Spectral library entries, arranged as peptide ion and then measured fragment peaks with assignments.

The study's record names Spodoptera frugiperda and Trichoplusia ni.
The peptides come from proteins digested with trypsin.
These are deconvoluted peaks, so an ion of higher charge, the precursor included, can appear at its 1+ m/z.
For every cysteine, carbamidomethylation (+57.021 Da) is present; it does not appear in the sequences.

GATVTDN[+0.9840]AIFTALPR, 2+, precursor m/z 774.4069
147.113 33 / 159.075 25
173.128 98 = int(TV-CO) / 175.119 25 = y1
178.238 44 / 185.092 30
187.144 180 / 201.124 99 = int(TV)
212.103 254 = b3-H2O / 215.139 116
230.114 222 = b3 / 266.150 29
272.171 155 = y2 / 283.177 96
301.189 27 = a4 / 311.171 143 = b4-H2O
313.155 31 / 329.179 25 = b4
344.183 86 / 412.217 25 = b5-H2O
456.294 31 = y4 / 557.341 104 = y5
704.410 284 = y6 / 713.319 29
817.492 398 = y7 / 888.530 333 = y8
905.438 26 / 976.493 75
986.540 36 = y9-NH3 / 1003.560 546 = y9
1092.592 42 / 1105.558 37
1106.520 28 / 1118.585 564 = y10
1201.615 33 = y11-H2O / 1204.616 26
1219.634 999 = y11 / 1318.698 36 = y12
1334.670 28 / 1379.663 28
ID confidence: very high, 99%

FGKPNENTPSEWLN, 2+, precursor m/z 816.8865
120.081 52 = imm. F / 124.032 39
129.103 392 / 130.065 292
133.061 325 = y1 / 159.092 999 = imm. W
186.124 132 = int(GK) / 229.119 88 = y2-NH3
245.747 54 / 246.144 374 = y2
272.175 127 = int(WL-CO) / 296.126 122 = int(PSE-H2O)
299.060 62 / 300.173 111 = int(WL)
314.135 260 = int(PSE) / 331.779 56
333.193 199 = b3 / 355.070 124
455.191 91 = int(PNEN) / 485.219 58
500.214 74 = int(PSEW) / 538.232 79
556.236 91 = int(PNENT) / 592.781 63
613.305 169 = int(PSEWL) / 751.354 91
787.380 94 = b7 / 852.343 78
869.367 78 / 870.398 78 = b8-H2O
888.424 421 = b8 / 1055.478 90 = b10-NH3
1166.487 71 / 1183.530 208 = b11-H2O
1201.562 979 = b11 / 1203.548 114 = y10
1222.868 77 / 1359.627 132
1387.639 268 = b12
ID confidence: very high, 99%

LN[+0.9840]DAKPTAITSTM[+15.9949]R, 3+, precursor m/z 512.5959
129.103 574 / 178.237 87
183.637 32 / 187.144 130 = int(IT-CO)
200.139 157 = int(AK) / 215.140 42 = int(IT)
229.119 51 = b2 / 231.061 141 = int(N[+0.9840]D)
249.164 28 / 302.098 59 = int(N[+0.9840]DA)
306.145 29 = y5^2 / 344.145 33 = b3
358.151 45 / 383.231 37 = int(PTAI)
392.711 32 / 423.201 93 = y3
430.192 61 = int(N[+0.9840]DAK) / 446.236 210 = y4-CH4SO
473.832 30 / 510.233 272 = y4
543.279 42 = b5 / 547.285 556 = y5-CH4SO
561.314 35 = y10^2 / 611.282 725 = y5
614.322 38 / 654.838 40
668.349 53 / 712.848 42
724.371 62 = y6 / 795.409 57 = y7
812.416 639 = b8 / 896.457 53 = y8
925.506 58 = b9 / 929.512 768 = y9-CH4SO
975.490 52 = y9-H2O / 993.503 999 = y9
995.517 55 / 1358.695 188 = y13-CH4SO
1422.698 436 = y13 / 1426.221 33
ID confidence: very high, 98%

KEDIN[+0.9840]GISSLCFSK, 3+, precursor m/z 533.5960
120.081 102 = imm. F / 129.102 96 = y1-H2O
136.076 38 / 143.118 37
147.077 35 / 147.113 48 = y1
147.395 87 / 147.417 64
173.129 100 = int(IS-CO) / 175.118 45
201.123 39 = int(IS) / 221.086 60
225.043 46 / 234.145 131 = y2
239.095 63 / 240.134 36 = b2-H2O
249.123 47 / 270.145 47
381.214 169 = y3 / 486.257 136 = b4
490.276 56 / 506.312 171
541.243 400 = y4 / 584.266 37
630.310 42 = a6 / 633.327 107
640.294 98 = b6-H2O / 654.329 259 = y5
658.307 702 = b6 / 704.359 125
725.386 95 / 741.360 255 = y6
743.396 50 = a7 / 771.391 182 = b7
810.385 35 = y7-H2O / 817.439 249
828.392 999 = y7 / 840.403 42 = b8-H2O
918.491 39 / 1585.095 39
ID confidence: very high, 98%